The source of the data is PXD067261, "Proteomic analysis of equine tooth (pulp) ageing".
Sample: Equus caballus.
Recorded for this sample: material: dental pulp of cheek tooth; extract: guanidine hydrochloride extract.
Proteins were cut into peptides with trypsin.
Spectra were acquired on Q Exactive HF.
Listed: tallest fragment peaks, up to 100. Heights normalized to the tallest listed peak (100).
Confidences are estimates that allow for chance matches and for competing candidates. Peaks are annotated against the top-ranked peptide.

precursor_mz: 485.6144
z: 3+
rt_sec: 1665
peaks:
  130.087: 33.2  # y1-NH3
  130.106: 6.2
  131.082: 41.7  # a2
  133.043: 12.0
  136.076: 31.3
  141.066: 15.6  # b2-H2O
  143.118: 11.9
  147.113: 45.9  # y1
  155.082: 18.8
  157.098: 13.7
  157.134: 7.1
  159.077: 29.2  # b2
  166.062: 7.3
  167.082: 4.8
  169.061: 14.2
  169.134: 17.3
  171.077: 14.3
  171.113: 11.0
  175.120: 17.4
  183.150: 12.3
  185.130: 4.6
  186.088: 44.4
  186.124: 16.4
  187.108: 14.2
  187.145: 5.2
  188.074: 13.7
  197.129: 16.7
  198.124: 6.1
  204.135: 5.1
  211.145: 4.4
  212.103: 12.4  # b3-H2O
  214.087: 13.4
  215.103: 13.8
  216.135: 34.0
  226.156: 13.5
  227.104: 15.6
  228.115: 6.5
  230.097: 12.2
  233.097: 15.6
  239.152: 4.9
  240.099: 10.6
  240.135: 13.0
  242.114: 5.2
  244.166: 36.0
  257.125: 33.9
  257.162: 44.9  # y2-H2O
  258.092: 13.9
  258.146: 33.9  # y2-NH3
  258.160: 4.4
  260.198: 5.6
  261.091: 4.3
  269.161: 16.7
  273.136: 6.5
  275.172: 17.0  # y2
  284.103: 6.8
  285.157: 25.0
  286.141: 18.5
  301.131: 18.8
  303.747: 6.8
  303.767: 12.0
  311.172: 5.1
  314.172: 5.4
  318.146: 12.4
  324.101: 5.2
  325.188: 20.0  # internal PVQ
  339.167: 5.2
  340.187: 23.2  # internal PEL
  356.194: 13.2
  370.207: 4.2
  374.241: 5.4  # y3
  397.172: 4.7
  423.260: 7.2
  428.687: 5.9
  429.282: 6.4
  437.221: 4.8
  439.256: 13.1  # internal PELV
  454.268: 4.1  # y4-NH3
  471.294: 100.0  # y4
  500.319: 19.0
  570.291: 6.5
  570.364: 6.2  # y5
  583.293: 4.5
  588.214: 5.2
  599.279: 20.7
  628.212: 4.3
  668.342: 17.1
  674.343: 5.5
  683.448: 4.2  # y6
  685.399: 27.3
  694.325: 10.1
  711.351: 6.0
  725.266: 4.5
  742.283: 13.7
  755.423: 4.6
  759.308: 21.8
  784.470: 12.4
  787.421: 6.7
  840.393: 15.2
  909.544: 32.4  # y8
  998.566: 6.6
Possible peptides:
* ASATSKPELVPVQK 0.99
Modifications: none
Molecular formula: C64H111N17O21
Precursor mass error: +5.0 ppm
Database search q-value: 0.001
Neutral mass: 1453.821 Da
Likely also present: MEQC[+57.0215]YLK [z=2] - y2 260.198, b2 261.091, y3 423.260, y4 583.293, y5 711.351, y6 840.393